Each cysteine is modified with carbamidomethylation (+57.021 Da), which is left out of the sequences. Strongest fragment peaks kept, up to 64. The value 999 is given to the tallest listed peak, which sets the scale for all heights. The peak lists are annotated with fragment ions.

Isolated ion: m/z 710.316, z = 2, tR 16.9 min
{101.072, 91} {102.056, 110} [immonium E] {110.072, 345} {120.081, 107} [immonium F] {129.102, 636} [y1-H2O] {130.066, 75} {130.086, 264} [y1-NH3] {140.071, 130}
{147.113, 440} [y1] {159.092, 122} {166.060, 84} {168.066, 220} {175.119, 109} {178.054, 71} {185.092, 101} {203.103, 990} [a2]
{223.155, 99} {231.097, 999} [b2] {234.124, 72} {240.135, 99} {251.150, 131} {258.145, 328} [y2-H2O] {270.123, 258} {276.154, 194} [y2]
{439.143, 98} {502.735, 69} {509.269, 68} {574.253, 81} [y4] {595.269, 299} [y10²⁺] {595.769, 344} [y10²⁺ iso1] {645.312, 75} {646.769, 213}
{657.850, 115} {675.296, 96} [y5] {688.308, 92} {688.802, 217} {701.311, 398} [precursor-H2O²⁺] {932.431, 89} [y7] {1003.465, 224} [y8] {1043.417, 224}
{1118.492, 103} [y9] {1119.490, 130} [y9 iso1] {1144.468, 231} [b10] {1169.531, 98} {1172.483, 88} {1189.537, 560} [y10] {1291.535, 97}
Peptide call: TEADAEKTFEEK, carrying a sodium ion in place of a proton (+21.982 Da) at an undetermined site - high
Source protein: Nucleolin (NCL, P19338)
Protein's organism: Homo sapiens
Observed mass: 1418.617 Da

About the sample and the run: The sample material stems from Homo sapiens. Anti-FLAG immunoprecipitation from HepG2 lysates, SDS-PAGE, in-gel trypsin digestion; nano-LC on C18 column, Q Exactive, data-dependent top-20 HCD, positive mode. The sample: strain: HepG2; material: cells; genotype: FLAG-tagged Fam20C overexpression; extract: anti-FLAG immunoprecipitation, in-gel digest. Digestion was done with trypsin. MS/MS on Q Exactive, fragmentation by HCD.